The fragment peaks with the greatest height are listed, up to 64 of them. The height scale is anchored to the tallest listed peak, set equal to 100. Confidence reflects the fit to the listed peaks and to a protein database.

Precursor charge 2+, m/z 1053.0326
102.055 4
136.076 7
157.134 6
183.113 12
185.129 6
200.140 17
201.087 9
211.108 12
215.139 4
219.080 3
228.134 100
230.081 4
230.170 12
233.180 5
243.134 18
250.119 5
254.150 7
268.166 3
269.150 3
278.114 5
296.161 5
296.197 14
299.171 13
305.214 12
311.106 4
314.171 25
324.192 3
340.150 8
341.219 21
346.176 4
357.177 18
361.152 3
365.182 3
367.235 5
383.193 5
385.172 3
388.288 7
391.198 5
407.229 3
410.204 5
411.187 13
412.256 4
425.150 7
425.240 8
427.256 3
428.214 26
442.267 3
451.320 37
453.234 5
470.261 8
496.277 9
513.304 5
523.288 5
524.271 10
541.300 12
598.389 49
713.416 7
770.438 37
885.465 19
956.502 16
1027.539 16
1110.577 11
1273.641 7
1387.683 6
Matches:
* LNLEAINYM[Oxidation]AADGDFK[TMTpro]	very strong
PTMs: oxidation on M9 and a TMTpro tag on K16; Calculated monoisotopic mass: 2104.0471 Da; Error: +1.7 ppm; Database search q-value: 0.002; Protein match: Galectin-1 (LGALS1, P09382); Protein's organism: Homo sapiens; Neutral mass: 2104.051 Da; Order not shown by the fragments: L1-N2, I6-M9
Ion assignments: {"102.055": "imm E", "136.076": "imm Y", "157.134": "int AI-CO", "185.129": "int AI", "200.140": "a2", "201.087": "int EA", "211.108": "b2-NH3", "215.139": "int LE-CO", "219.080": "int M[Oxidation]A", "228.134": "b2", "243.134": "int LE", "250.119": "int NY-CO", "278.114": "int NY", "296.161": "int LEA-H2O", "299.171": "int AIN", "305.214": "intact tag", "311.106": "int YM[Oxidation]", "314.171": "int LEA", "324.192": "b3-NH3", "341.219": "b3", "357.177": "int NLE", "391.198": "int INY", "425.150": "int NYM[Oxidation]", "427.256": "int LEAI", "428.214": "int NLEA", "442.267": "a4", "451.320": "y1", "453.234": "b4-NH3", "470.261": "b4", "513.304": "a5", "523.288": "b5-H2O", "524.271": "b5-NH3", "541.300": "b5", "598.389": "y2", "713.416": "y3", "770.438": "y4", "885.465": "y5", "956.502": "y6", "1027.539": "y7", "1110.577": "y8-CH4SO", "1273.641": "y9-CH4SO", "1387.683": "y10-CH4SO"}

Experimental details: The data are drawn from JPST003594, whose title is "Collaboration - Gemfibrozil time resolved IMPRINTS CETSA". The sample derives from Homo sapiens. The protease here was trypsin. Note that the data were acquired on Q Exactive with HCD fragmentation.